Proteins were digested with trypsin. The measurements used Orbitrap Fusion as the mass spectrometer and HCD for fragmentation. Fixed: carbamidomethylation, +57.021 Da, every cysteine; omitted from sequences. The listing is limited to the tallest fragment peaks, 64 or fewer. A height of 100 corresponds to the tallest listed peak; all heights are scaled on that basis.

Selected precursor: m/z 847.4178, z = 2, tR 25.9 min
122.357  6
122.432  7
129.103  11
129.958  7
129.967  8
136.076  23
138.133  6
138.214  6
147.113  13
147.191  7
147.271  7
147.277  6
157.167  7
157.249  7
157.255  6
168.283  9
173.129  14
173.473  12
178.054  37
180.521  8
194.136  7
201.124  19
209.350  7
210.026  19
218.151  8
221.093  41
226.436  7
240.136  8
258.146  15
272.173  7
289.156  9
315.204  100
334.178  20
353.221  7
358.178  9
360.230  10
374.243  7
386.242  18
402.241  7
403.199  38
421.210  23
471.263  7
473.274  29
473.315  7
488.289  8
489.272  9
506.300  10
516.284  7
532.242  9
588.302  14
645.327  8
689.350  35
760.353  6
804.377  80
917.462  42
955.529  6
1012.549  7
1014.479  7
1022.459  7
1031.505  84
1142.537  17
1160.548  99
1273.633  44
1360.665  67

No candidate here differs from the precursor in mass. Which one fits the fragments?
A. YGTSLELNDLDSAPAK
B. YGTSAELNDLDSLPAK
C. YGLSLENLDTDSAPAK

C; YGLSLENLDTDSAPAK. A count of matched b and y ions gives 7 for A, 4 for B and 16 for C.

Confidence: near certain
Marked peaks:
315.204 → y3
1160.548 → y11
1031.505 → y10
804.377 → y8
1360.665 → y13
1273.633 → y12
917.462 → y9
221.093 → b2
403.199 → b4-H2O
689.350 → y7
473.274 → y5
136.076 → immonium Y
421.210 → b4
334.178 → b3
201.124 → y2-NH3
386.242 → y4
1142.537 → y11-H2O
258.146 → int GLS
588.302 → y6
147.113 → y1
129.103 → y1-H2O
218.151 → y2
645.327 → b6-H2O
240.136 → int APA
1014.479 → y10-NH3
516.284 → b5-H2O
760.353 → b7-NH3